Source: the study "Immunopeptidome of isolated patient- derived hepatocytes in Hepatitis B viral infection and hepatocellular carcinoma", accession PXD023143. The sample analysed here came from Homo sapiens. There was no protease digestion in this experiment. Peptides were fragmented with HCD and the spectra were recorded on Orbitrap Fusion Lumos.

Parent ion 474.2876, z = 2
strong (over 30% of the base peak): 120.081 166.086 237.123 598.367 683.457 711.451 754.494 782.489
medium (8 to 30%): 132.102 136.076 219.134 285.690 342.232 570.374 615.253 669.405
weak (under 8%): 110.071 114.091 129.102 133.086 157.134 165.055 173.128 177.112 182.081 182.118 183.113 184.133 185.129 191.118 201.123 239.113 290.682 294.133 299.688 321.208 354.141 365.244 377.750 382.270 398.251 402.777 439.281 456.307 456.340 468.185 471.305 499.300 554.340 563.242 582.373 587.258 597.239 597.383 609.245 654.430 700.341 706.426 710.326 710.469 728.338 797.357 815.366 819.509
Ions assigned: 166.09 = y1; 237.12 = y2; 706.43 = y6; 819.51 = y7; 398.25 = b4; 499.30 = b5; 598.37 = b6; 299.69 = b6 2+; 711.45 = b7; 782.49 = b8; 191.12 = b4-NH3 2+; 290.68 = b6-H2O 2+; 471.31 = a5; 570.37 = a6; 683.46 = a7; 754.49 = a8; 157.13 = int(AI-CO); 173.13 = int(TV-CO); 183.11 = int(TV-H2O); 185.13 = int(AI); 201.12 = int(TV); 120.08 = imm. F
Ranking:
1. GAIRTVIAF, 99%
Theoretical neutral mass: 946.5600 Da
Precursor error: +0.7 ppm
Bonds covered: 7 of 8
Source protein: Phosphatidylcholine translocator ABCB4 (ABCB4, P21439)
Location: 261-269
Measured neutral mass: 946.561 Da
Likely co-fragmented peptide: THDGGFLSL (2+), giving 132.10 = y1; 219.13 = y2; 239.11 = b2; 354.14 = b3; 468.19 = b5; 615.25 = b6; 728.34 = b7; 815.37 = b8